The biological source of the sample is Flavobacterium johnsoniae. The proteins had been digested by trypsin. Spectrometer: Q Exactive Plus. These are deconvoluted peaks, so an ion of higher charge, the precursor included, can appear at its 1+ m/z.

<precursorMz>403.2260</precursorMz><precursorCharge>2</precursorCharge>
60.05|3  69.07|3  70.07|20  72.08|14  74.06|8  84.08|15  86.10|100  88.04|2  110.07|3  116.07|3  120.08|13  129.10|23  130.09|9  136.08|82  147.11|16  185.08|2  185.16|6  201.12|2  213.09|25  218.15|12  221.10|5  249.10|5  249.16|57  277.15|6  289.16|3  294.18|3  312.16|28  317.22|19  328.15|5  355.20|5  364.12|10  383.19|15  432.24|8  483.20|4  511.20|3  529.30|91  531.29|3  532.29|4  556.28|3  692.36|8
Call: IYPDVAK (0.99)
Mods: none
Molecular formula: C38H60N8O11
Monoisotopic mass: 804.4382 Da
Precursor error: -0.9 ppm
Matched intensity: 86%
Bond coverage: 6 of 6
Source protein: Uncharacterized protein (SAMN05444388_101867, A0A1M5HHU3)
Protein's organism: Flavobacterium johnsoniae
Stretches of unproven order: none
Peaks accounted for:
86.10  Imm-L/I
529.30  y5
136.08  Imm-Y
249.16  a2
312.16  int(PDV)
213.09  int(PD)
129.10  y1-H2O
70.07  Imm-P
317.22  y3
147.11  y1
383.19  int(PDVA)
84.08  Imm-K-NH3
72.08  Imm-V
218.15  y2
130.09  y1-NH3
432.24  y4
692.36  y6
277.15  b2
88.04  Imm-D
201.12  y2-NH3